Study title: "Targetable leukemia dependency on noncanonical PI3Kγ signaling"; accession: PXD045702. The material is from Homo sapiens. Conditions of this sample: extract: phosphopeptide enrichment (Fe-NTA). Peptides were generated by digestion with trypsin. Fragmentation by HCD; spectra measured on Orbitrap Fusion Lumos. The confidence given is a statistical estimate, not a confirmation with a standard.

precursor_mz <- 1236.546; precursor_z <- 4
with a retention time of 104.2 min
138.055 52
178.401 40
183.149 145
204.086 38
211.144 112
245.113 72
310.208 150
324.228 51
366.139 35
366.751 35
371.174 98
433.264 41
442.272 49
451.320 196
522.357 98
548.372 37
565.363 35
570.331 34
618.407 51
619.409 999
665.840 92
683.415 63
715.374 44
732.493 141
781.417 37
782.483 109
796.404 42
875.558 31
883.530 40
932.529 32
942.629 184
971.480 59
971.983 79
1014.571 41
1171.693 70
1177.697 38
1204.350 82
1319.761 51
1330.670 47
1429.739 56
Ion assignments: y1 at 451.320; y2 at 522.357; y3 at 619.409; y3++ at 310.208; y4 at 732.493; y4++ at 366.751; y6 at 942.629; b1 at 442.272; b2 at 570.331; b3 at 683.415; b4 at 782.483; b5 at 883.530; b6 at 1014.571; b9 at 1330.670; b9++ at 665.840; b10 at 1429.739; b10++ at 715.374; b5-H2O++ at 433.264; internal PI-CO at 183.149; internal PI at 211.144; internal PIL at 324.228; internal LC(cam)P at 371.174
Call: (tmtpro)-HQIVTMSNDVSEEES(ph)EEEEEDS(ph)DEEEVELC(cam)PILPAK(tmtpro), less likely, 35% / (tmtpro)-HQIVTMSNDVS(ph)EEES(ph)EEEEEDSDEEEVELC(cam)PILPAK(tmtpro), less likely, 25% / (tmtpro)-HQIVTMSNDVS(ph)EEESEEEEEDS(ph)DEEEVELC(cam)PILPAK(tmtpro), less likely, 25%
Source protein: Nucleoplasmin-3 (NPM3, O75607) | Precursor neutral mass: 4942.155 Da